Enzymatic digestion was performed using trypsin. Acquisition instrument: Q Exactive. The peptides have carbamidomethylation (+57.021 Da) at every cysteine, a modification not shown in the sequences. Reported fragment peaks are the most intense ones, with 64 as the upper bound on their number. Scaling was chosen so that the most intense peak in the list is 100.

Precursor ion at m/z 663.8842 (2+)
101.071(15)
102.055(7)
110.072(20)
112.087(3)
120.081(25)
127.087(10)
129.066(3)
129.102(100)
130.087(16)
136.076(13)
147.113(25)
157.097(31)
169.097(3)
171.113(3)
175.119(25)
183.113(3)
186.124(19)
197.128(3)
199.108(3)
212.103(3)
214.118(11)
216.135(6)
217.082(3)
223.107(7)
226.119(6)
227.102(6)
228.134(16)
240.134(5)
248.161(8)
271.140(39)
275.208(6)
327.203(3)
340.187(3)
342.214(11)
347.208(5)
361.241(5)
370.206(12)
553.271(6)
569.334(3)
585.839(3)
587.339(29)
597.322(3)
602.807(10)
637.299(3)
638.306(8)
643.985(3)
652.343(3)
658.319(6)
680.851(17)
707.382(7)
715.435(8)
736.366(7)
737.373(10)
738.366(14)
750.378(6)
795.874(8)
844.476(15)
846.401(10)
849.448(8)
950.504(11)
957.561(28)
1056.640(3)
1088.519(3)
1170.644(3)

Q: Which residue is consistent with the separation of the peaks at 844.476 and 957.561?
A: Peak-to-peak difference 113.085; matches leucine or isoleucine (L/I), residue mass 113.084.

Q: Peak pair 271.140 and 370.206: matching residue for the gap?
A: The gap comes to 99.066. The residue that fits is valine (V), residue mass 99.068.

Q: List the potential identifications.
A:
#1 GVNVLEKPELTK, probability 0.99

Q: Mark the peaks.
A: 102.06 is imm E; 129.10 is a2; 130.09 is y1-NH3; 147.11 is y1; 157.10 is b2; 186.12 is int. VN-CO; 199.11 is int. PE-CO; 214.12 is int. VN; 227.10 is int. PE; 248.16 is y2; 271.14 is b3; 327.20 is int. NVL; 340.19 is int. PEL; 342.21 is a4; 361.24 is y3; 370.21 is b4; 569.33 is y5-H2O; 585.84 is y10 2+; 587.34 is y5; 715.44 is y6; 844.48 is y7; 957.56 is y8
Likely co-fragmented peptide: VGAFTIVCSDKK/2 at m/z 662.85, with 228.13 is b3; 275.21 is y2; 637.30 is y5; 736.37 is y6; 849.45 is y7